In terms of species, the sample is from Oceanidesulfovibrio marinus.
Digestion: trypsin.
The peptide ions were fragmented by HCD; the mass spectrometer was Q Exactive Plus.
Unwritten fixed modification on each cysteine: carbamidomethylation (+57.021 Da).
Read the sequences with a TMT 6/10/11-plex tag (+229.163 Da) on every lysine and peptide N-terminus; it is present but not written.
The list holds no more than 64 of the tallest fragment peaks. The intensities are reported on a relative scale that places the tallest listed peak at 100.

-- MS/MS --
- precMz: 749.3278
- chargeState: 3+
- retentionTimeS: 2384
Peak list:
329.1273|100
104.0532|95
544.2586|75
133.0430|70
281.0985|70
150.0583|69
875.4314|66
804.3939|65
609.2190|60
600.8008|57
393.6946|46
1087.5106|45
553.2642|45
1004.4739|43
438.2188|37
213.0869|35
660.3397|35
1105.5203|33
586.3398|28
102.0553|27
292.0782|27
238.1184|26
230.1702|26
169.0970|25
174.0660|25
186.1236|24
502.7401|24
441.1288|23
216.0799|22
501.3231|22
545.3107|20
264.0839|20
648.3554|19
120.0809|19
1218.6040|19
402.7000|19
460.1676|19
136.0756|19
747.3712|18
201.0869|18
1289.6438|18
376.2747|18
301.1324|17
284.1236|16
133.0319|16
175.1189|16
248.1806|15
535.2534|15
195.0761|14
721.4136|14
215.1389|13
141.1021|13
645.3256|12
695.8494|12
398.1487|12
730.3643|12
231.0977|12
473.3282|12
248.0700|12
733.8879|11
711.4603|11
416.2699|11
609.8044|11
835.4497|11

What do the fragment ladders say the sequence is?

From precursor m/z 749.3278 and charge 3+, the neutral mass comes to 2244.962 Da.

The y ions, taken from the C-terminus, build up from water plus a proton (19.018):
y1 150.0583: +131.0405 = M
y2 281.0985: +131.0402 = M
y3 441.1288: +160.0303 = C(+57.02)
y5 609.2190: +168.0902 = a gap consistent with A + P
From: last y ion; to: whole peptide (MH+); difference: 1636.75 = a gap, left open

Series: b; read from: N-terminus; start: a proton (1.007):
b2 416.2699: +415.2626 = a gap consistent with S + V, after taking off the terminal +229.16
b3 545.3107: +129.0408 = E
b4 660.3397: +115.0290 = D
b5 747.3712: +87.0315 = S
b6 804.3939: +57.0227 = G
b7 875.4314: +71.0375 = A
b8 1004.4739: +129.0425 = E
b9 1105.5203: +101.0464 = T
b10 1218.6040: +113.0837 = L/I
b11 1289.6438: +71.0398 = A

Between the cleavages of b 1289.6438 and y 609.2190, by the precursor mass: 348.11 = a gap, left open

From these steps alone: [gap 415.2626]EDSGAETLA[gap 348.11][gap 168.0902]CMM. Mass does not tell L from I, so L stands for either.

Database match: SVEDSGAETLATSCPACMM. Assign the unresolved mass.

Gap 415.2626 -> [TMT6plex]-SV (415.263)
Gap 348.11 -> TSC[Carbamidomethyl] (348.110)
Gap 168.0902 -> PA (168.090)
Total: 2244.957 Da calculated, 2244.962 Da from the precursor.

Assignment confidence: 99%
Explained peaks: {"internal CPA": 329.13, "immonium M": 104.05, "immonium C(cam)": 133.04, "y2": 281.10, "y1": 150.06, "b7": 875.43, "b6": 804.39, "y5": 609.22, "b9-18": 1087.51, "b8": 1004.47, "b4": 660.34, "b9": 1105.52, "immonium E": 102.06, "whole tag": 230.17, "y3": 441.13, "b3": 545.31, "b10": 1218.60, "internal PACM": 460.17, "b5": 747.37, "b11": 1289.64, "b2": 416.27}